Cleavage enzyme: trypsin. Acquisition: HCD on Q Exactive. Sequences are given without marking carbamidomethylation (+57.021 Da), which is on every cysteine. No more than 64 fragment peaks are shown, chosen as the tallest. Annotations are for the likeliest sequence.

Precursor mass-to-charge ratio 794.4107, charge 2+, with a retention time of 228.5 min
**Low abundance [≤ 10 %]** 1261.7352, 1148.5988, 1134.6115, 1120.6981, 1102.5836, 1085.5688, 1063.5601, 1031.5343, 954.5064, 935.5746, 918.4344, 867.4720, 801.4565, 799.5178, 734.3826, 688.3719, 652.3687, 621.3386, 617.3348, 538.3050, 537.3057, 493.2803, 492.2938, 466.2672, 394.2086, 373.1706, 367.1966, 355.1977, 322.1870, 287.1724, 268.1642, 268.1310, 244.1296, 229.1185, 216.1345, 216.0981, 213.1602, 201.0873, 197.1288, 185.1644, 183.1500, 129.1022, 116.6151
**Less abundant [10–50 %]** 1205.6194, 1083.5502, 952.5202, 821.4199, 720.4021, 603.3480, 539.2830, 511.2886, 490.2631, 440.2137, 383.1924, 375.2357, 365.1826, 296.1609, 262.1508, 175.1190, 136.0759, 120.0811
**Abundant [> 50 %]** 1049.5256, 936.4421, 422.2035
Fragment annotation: 175.1190 is y1+; 262.1508 is y2+; 375.2357 is y3+; 490.2631 is y4+; 603.3480 is y5+; 734.3826 is y6+; 821.4199 is y7+; 936.4421 is y8+; 1049.5256 is y9+; 1148.5988 is y10+; 1205.6194 is y11+; 296.1609 is b3+; 383.1924 is b4+; 440.2137 is b5+; 539.2830 is b6+; 652.3687 is b7+; 918.4344 is y8-H2O+; 365.1826 is b4-H2O+; 422.2035 is b5-H2O+; 197.1288 is a2+; 268.1642 is a3+; 355.1977 is a4+; 511.2886 is a6+; 185.1644 is int. VI-CO; 213.1602 is int. VI; 216.0981 is int. ASG; 229.1185 is int. ID; 244.1296 is int. SGV
Candidate: [-17.0265]-QLASGVIDSMLDLSR
Confidence: very strong
Mods: cyclisation to pyroglutamate on the N-terminus
Monoisotopic mass: 1586.7974 Da
Bond coverage: 12 of 14
Observed mass: 1586.807 Da